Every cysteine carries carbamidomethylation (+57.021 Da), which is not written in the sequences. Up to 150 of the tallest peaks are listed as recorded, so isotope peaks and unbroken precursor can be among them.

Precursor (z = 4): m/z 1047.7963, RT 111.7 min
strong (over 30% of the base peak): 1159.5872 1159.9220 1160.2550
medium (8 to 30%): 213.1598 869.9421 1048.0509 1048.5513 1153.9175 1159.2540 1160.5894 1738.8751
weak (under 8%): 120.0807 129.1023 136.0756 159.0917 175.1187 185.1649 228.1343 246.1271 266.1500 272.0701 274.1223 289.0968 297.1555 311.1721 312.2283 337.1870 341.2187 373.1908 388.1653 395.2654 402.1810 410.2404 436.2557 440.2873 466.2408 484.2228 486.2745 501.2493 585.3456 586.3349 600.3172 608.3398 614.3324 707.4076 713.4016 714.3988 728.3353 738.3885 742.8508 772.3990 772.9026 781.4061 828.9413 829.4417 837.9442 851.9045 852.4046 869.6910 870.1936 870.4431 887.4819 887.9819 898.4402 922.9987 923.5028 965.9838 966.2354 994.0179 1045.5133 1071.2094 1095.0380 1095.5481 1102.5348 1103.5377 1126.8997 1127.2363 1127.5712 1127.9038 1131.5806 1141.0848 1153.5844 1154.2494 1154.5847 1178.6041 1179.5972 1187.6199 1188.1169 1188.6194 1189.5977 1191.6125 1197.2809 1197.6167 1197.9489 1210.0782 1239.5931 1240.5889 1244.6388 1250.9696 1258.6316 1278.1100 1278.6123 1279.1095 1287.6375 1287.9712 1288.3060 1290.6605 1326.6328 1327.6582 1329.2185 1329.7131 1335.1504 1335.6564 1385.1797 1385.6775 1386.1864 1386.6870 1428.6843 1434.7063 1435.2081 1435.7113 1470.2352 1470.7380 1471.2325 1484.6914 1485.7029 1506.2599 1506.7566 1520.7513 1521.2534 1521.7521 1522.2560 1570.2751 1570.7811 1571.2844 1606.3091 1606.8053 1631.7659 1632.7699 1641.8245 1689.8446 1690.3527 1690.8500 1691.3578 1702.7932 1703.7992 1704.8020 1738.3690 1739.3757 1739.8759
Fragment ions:
175.1187	y(1)
466.2408	y(3)
728.3353	y(5)
898.4402	y(7)
1045.5133	y(8)
1102.5348	y(9)
1239.5931	y(10)
1326.6328	y(11)
1484.6914	y(13)
742.8508	y(13)²⁺
1631.7659	y(14)
1702.7932	y(15)
851.9045	y(15)²⁺
1278.1100	y(22)²⁺
852.4046	y(22)³⁺
1385.1797	y(24)²⁺
1434.7063	y(25)²⁺
1470.2352	y(26)²⁺
1520.7513	y(27)²⁺
1570.2751	y(28)²⁺
1689.8446	y(31)²⁺
1126.8997	y(31)³⁺
1738.3690	y(32)²⁺
1159.2540	y(32)³⁺
213.1598	b(2)
312.2283	b(3)
440.2873	b(4)
600.3172	b(5)
713.4016	b(6)
185.1649	a(2)
266.1500	int. PPA
337.1870	int. PPAA
341.2187	int. LVQ
388.1653	int. VQC
402.1810	int. QCL
436.2557	int. PPAAV
486.2745	int. WSLV
501.2493	int. LVQC
120.0807	Imm-F
136.0756	Imm-Y
159.0917	Imm-W
714.3988	b(6) isotope
1103.5377	y(9) isotope
1127.2363	y(31)³⁺ isotope
1127.5712	y(31)³⁺ 2nd isotope
1127.9038	y(31)³⁺ 3rd isotope
1159.5872	y(32)³⁺ isotope
1159.9220	y(32)³⁺ 2nd isotope
1160.2550	y(32)³⁺ 3rd isotope
1240.5889	y(10) isotope
1278.6123	y(22)²⁺ isotope
1279.1095	y(22)²⁺ 2nd isotope
1385.6775	y(24)²⁺ isotope
1386.1864	y(24)²⁺ 2nd isotope
1386.6870	y(24)²⁺ 3rd isotope
1435.2081	y(25)²⁺ isotope
1435.7113	y(25)²⁺ 2nd isotope
1470.7380	y(26)²⁺ isotope
1471.2325	y(26)²⁺ 2nd isotope
1485.7029	y(13) isotope
1521.2534	y(27)²⁺ isotope
1521.7521	y(27)²⁺ 2nd isotope
1522.2560	y(27)²⁺ 3rd isotope
1570.7811	y(28)²⁺ isotope
1571.2844	y(28)²⁺ 2nd isotope
1632.7699	y(14) isotope
1690.3527	y(31)²⁺ isotope
1690.8500	y(31)²⁺ 2nd isotope
1691.3578	y(31)²⁺ 3rd isotope
1703.7992	y(15) isotope
1704.8020	y(15) 2nd isotope
1738.8751	y(32)²⁺ isotope
1739.3757	y(32)²⁺ 2nd isotope
1739.8759	y(32)²⁺ 3rd isotope
Proposed peptide: VLVQCLPPAAVTAVTLHTEWSLVAFGTSHGFGLFDYQR - 90%
Matched intensity: 68% | Bonds covered: 23 of 37 | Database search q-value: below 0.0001 | Species: Homo sapiens | Observed mass: 4187.156 Da | Residues whose order the peaks leave open: V1-L2, P8-A10, T15-L16, H17-V23, G26-T27, G32-L33, F34-D35, Y36-Q37

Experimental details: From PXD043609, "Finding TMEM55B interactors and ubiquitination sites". The sample analysed here came from Homo sapiens. Conditions of this sample: strain: U2OS; material: cells; genotype: overexpression of TMEM55B-GFP; extract: GFP immunoprecipitation, gel bands. Peptides were produced with trypsin as the protease. Peptides were fragmented with HCD and the spectra were recorded on Orbitrap Fusion Lumos.